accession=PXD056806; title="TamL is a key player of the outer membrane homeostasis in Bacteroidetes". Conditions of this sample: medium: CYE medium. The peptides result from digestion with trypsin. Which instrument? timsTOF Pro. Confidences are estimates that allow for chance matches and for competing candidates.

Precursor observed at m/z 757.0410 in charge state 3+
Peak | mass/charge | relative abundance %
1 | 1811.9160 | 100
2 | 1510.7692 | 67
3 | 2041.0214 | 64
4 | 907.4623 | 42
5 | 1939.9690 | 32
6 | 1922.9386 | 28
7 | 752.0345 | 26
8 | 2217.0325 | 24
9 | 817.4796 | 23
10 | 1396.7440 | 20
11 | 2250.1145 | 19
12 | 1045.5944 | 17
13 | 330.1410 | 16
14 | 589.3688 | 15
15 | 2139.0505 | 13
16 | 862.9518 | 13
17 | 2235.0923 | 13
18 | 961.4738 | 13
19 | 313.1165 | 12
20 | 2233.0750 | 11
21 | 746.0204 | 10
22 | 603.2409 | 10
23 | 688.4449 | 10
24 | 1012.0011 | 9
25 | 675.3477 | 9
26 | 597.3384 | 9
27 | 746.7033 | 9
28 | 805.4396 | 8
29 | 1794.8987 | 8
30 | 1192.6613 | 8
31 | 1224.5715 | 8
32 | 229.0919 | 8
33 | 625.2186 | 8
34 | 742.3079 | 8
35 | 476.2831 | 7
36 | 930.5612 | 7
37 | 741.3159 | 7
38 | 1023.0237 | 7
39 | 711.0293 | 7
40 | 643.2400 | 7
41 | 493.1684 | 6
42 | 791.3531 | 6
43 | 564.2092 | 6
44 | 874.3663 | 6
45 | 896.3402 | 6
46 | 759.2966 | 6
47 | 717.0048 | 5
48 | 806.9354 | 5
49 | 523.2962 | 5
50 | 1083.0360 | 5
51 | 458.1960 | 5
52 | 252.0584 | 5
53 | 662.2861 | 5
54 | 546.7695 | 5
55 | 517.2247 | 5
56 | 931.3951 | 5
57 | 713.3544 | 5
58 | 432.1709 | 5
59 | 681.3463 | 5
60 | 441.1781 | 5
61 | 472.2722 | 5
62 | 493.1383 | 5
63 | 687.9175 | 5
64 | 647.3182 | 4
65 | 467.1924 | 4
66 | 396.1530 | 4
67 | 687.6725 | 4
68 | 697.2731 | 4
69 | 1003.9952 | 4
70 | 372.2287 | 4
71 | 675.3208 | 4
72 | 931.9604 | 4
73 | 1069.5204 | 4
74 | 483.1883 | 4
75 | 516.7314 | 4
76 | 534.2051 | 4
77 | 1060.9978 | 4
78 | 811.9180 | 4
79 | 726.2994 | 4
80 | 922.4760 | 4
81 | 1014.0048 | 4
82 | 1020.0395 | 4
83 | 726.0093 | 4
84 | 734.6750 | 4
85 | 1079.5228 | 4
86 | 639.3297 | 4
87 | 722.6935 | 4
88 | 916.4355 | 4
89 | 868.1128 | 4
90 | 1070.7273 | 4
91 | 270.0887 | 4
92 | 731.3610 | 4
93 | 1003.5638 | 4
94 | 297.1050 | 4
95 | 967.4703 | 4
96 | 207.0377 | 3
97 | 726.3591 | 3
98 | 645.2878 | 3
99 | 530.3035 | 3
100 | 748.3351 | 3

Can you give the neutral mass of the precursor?
By the relation M = (m/z − 1.00728) × 3, M is 2268.101 Da.

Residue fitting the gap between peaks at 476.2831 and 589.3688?
The step is 113.0857; leucine or isoleucine (L/I) has residue mass 113.0841 and matches it.

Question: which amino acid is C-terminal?
Lysine (K).

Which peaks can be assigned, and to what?
476.28 -> y4, 589.37 -> y5, 688.44 -> y6, 817.48 -> y7, 930.56 -> y8, 1045.59 -> y9, 523.30 -> y9(2+), 1192.66 -> y10, 1396.74 -> y12, 1510.77 -> y13, 805.44 -> y14(2+), 862.95 -> y15(2+), 1811.92 -> y16, 1939.97 -> y17, 2041.02 -> y18, 229.09 -> b2, 330.14 -> b3, 458.20 -> b4, 372.23 -> y3-NH3, 1794.90 -> y16-NH3, 1922.94 -> y17-NH3, 961.47 -> y17-H2O(2+), 1012.00 -> y18-H2O(2+), 1069.52 -> y19-NH3(2+), 313.12 -> b3-NH3, 441.18 -> b4-NH3, 643.24 -> b6-NH3, 741.32 -> b7-H2O, 742.31 -> b7-NH3, 432.17 -> internal TQSD, 467.19 -> internal GFFD

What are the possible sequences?
NNTQSDVNGFFDIEVISNKK (very strong)

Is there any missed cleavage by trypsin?
The sequence shows 1: after K19.

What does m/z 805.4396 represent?
That peak, m/z 805.4396, is y14(2+): the last 14 residues (VNGFFDIEVISNKK), charge 2+.